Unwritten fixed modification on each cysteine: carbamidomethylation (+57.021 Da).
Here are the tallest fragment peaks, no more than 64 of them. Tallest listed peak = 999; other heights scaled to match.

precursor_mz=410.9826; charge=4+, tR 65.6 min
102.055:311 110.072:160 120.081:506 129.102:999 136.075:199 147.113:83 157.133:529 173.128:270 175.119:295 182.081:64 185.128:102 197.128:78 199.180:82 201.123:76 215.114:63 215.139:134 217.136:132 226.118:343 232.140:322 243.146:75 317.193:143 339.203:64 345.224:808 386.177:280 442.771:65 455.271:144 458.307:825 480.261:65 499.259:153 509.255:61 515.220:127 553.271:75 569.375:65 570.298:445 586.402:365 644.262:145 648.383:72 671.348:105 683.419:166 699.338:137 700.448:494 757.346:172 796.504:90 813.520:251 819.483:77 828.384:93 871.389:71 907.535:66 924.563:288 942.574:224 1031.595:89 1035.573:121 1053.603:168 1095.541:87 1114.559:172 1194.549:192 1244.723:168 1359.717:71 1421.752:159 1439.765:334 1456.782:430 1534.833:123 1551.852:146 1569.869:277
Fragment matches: 175.12 is y1, 232.14 is y2, 345.22 is y3, 458.31 is y4, 586.40 is y5, 700.45 is y6, 942.57 is y8, 1456.78 is y12, 1569.87 is y13, 185.13 is b2, 455.27 is b4, 570.30 is b5, 699.34 is b6, 828.38 is b7, 215.11 is y2-NH3, 569.38 is y5-NH3, 683.42 is y6-NH3, 796.50 is y7-NH3, 924.56 is y8-H2O, 1053.60 is y9-H2O, 1439.77 is y12-NH3, 1551.85 is y13-H2O, 553.27 is b5-NH3, 157.13 is a2, 671.35 is a6, 243.15 is int(NK), 386.18 is int(RND), 499.26 is int(IRND), 515.22 is int(RNDE), 102.06 is E immonium
Top hit: AIRNDEELNKLLGR
Chance of being right: 99%
Calculated monoisotopic mass: 1639.9006 Da
Bond coverage: 12 of 13
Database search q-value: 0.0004

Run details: Sample organism: Mus musculus. Measurement was carried out with no protease digestion. Acquisition was done on Q Exactive.